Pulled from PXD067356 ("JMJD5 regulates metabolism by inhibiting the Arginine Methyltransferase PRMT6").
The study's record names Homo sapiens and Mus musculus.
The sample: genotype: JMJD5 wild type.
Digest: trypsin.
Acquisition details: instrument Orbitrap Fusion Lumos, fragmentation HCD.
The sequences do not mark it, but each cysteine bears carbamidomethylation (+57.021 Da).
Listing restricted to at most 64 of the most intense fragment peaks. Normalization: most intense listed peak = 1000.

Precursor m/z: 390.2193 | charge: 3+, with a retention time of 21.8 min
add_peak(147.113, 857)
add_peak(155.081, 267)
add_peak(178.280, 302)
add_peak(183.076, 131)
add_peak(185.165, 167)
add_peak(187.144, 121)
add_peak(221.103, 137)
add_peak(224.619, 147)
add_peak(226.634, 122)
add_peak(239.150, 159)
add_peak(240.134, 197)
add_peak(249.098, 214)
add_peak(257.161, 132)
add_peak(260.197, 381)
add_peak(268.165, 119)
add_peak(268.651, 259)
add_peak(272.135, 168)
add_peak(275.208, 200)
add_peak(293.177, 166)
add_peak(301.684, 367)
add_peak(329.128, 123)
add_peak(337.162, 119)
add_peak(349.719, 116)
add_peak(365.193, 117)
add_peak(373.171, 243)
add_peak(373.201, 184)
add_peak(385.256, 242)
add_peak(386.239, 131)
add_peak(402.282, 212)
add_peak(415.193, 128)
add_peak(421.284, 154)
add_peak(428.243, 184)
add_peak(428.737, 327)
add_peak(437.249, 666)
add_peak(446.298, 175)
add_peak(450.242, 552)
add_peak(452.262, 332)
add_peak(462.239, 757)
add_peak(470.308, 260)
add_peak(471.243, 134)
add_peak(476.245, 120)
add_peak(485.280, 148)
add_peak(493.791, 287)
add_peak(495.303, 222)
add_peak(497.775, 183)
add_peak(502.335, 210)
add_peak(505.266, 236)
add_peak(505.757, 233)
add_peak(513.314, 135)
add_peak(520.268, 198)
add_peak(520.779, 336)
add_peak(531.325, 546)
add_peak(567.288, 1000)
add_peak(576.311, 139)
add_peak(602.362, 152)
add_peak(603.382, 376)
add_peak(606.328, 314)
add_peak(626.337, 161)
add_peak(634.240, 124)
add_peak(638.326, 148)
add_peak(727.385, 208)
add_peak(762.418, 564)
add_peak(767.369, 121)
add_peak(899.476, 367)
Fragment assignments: y1 = 147.113 | a2 = 155.081 | b2 = 183.076 | b4 2+ = 226.634 | y4-H2O 2+ = 257.161 | a3 = 268.165 | internal RD = 272.135 | y5 2+ = 301.684 | y3-NH3 = 385.256 | y3 = 402.282 | y7-H2O 2+ = 428.243 | y7-NH3 2+ = 428.737 | y7 2+ = 437.249 | b4 = 452.262 | b8 2+ = 462.239 | y8-NH3 2+ = 485.280 | y8 2+ = 493.791 | y4-H2O = 513.314 | y4 = 531.325 | b5 = 567.288 | y5 = 602.362 | b6 = 638.326 | b7 = 767.369
Candidate peptides:
1. [Gln->pyro-Glu]-QAIRDAERVK | 0.99
Modified residues: cyclisation to pyroglutamate on the N-terminus
Calculated monoisotopic mass: 1167.6360 Da
Error: +0.0 ppm
Probable co-eluting peptide: AAQHGVCSVLK [z=3] - y2 = 260.197 | y4 = 446.298 | y5 = 606.328 | y7 = 762.418 | y8 = 899.476